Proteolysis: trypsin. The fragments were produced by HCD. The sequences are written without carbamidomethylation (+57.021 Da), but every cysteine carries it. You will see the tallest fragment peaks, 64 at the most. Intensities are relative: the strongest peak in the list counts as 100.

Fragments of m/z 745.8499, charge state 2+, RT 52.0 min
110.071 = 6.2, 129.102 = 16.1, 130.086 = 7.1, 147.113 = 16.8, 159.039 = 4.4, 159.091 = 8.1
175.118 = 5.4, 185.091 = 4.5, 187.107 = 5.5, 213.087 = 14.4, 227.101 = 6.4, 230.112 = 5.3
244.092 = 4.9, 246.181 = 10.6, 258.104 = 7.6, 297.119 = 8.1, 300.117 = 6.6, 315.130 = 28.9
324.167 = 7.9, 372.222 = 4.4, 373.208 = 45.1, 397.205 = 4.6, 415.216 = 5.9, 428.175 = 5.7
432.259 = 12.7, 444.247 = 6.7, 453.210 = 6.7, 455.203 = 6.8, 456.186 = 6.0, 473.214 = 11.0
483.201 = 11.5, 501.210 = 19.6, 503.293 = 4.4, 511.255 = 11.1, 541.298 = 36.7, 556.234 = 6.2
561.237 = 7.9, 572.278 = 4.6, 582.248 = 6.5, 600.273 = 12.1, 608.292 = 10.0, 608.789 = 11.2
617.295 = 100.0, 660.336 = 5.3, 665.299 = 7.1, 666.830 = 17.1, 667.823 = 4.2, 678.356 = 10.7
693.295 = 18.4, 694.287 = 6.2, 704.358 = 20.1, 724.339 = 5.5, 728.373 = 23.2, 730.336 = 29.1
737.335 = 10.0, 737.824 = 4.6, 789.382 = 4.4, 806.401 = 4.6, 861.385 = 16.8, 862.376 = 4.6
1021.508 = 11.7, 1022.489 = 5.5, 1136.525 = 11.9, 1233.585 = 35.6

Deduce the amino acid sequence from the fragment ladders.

The 2+ precursor ion, m/z 745.8499, has neutral mass 1489.685 Da.

Stepping through the y ions from the C-terminus, beginning from water plus a proton (19.018):
y1 147.113: +128.095 = K
y3 373.208: +226.095 = possibly E + P
y4 444.247: +71.039 = A
y5 541.298: +97.051 = P
y6 678.356: +137.058 = H
y? 1021.508: +343.152 = an unread stretch
y? 1136.525: +115.017 = D
y? 1233.585: +97.060 = P
What remains between the final y ion and the whole peptide (MH+)? 257.11 = possibly A + W, or E + Q

We read the b series from the N-terminus, starting from a proton (1.007):
b1 159.039: +158.032 = D with the terminal +43.01
b2 258.104: +99.065 = V

What the steps support is [Carbamyl]-DVPD(343.152 Da)HPA(226.095 Da)K; they leave the rest open.

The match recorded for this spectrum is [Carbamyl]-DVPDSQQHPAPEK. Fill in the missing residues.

343.152 = SQQ (calculated 343.149)
226.095 = PE (calculated 226.095)
The whole peptide comes to 1489.680 Da, against 1489.685 measured.

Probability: 99%
Explained peaks: 147.113 y1, 373.208 y3, 444.247 y4, 541.298 y5, 678.356 y6, 1021.508 y9, 511.255 y9++, 1136.525 y10, 1233.585 y11, 617.295 y11++, 666.830 y12++, 159.039 b1, 258.104 b2, 129.102 y1-H2O, 130.086 y1-NH3, 789.382 y7-NH3, 608.292 y11-H2O++, 608.789 y11-NH3++, 230.112 a2, 737.335 precursor-NH3++, 185.091 PD-CO internal, 213.087 PD internal, 227.101 PE internal, 300.117 PDS internal, 428.175 PDSQ internal, 556.234 PDSQQ internal, 693.295 PDSQQH internal, 110.071 Imm-H